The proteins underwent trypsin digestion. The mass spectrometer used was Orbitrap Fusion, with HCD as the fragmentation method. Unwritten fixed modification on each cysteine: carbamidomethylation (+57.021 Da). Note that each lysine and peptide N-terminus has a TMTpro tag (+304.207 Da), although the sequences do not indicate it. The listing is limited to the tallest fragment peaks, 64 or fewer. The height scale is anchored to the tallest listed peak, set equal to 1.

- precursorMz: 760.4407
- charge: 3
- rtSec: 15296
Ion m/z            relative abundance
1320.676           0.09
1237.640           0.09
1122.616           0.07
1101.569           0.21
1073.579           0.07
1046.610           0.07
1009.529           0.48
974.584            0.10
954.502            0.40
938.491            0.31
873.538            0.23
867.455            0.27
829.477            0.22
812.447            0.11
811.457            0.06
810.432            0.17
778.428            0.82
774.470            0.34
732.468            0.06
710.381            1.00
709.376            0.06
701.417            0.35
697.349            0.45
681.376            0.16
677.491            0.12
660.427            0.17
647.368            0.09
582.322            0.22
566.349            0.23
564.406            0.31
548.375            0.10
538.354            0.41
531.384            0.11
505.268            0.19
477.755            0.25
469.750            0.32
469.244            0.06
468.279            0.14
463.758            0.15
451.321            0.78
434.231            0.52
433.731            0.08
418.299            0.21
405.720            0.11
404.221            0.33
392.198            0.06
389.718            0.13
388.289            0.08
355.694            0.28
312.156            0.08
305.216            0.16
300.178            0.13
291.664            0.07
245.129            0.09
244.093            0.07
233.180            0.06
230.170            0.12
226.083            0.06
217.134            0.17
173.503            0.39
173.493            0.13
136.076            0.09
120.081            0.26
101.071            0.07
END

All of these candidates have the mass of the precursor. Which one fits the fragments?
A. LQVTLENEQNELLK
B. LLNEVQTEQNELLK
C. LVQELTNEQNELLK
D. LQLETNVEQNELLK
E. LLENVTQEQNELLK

E = LLENVTQEQNELLK.

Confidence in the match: 99%
Labelled peaks: y1 at 451.321, y2 at 564.406, y3 at 677.491, b1 at 418.299, b2 at 531.384, b3 at 660.427, b4 at 774.470, b5 at 873.538, b6 at 974.584, immonium Q at 101.071, cleaved tag at 305.216
Looks chimeric with: NYDIGAALDTIQYSK (3+), giving y2 at 538.354, b2 at 582.322, b3 at 697.349, y3 at 701.417, b4 at 810.432, y4 at 829.477, b5 at 867.455, b6 at 938.491, b7 at 1009.529, b8 at 1122.616, b9 at 1237.640